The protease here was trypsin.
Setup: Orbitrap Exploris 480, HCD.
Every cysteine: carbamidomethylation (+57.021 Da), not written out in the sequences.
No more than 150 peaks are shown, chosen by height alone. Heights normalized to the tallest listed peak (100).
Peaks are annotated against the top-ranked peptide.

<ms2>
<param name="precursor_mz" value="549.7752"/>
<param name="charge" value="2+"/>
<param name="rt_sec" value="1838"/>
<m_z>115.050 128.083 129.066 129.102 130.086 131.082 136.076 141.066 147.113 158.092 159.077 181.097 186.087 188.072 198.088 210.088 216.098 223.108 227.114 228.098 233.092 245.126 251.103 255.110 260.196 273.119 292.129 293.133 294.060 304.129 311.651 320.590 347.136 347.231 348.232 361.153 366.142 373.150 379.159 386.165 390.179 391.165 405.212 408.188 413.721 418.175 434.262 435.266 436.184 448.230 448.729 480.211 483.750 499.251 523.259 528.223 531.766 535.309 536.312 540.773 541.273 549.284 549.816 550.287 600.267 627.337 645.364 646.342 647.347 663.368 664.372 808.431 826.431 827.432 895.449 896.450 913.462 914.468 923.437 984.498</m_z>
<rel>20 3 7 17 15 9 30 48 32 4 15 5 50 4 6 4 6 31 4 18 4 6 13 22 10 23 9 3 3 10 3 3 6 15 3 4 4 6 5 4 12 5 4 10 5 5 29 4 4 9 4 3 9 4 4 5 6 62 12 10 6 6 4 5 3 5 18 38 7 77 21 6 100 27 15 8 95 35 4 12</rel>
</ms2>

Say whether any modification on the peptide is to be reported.
None to report.

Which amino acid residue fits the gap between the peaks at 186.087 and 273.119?
Peak-to-peak difference 87.032; matches serine (S), residue mass 87.032.

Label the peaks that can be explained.
ion	m/z
y7	826.431
y8	913.462
y6	663.368
y5	535.309
b3	186.087
AS-18 internal	141.066
y6-17	646.342
y8 M+1	914.468
y1	147.113
SY-28 internal	223.108
imm(Y)	136.076
y4	434.262
y7 M+1	827.432
b4	273.119
b4-18	255.110
y6 M+1	664.372
b2	115.050
y1-18	129.102
AS internal	159.077
y3	347.231
y8-18	895.449
y1-17	130.086
SY internal	251.103
y9	984.498
y5 M+1	536.312
y2	260.196
p-18^2	540.773
a5	408.188
y8-18^2	448.230
y9-18^2	483.750
AS-28 internal	131.082
YQ internal	292.129
y8-18 M+1	896.450
GA internal	129.066
y6-17 M+1	647.347
a4	245.126
GAS-18 internal	198.088
p-18^2 M+1	541.273
GAS internal	216.098
y7^2	413.721
b5-18	418.175
SYQ internal	379.159
SYQ-18 internal	361.153
a3	158.092
b5	436.184
y8-18^2 M+1	448.729
SY-18 internal	233.092
y4 M+1	435.266
SYQT internal	480.211
y3 M+1	348.232
YQ internal M+1	293.133

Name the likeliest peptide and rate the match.
1. GGASYQTSSLK (99%)

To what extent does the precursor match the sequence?
The calculated m/z equals 549.7749; accordingly, the error equals +0.5 ppm.

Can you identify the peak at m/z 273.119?
m/z 273.119 corresponds to b4, i.e. the first 4 residues (GGAS), charge 1+.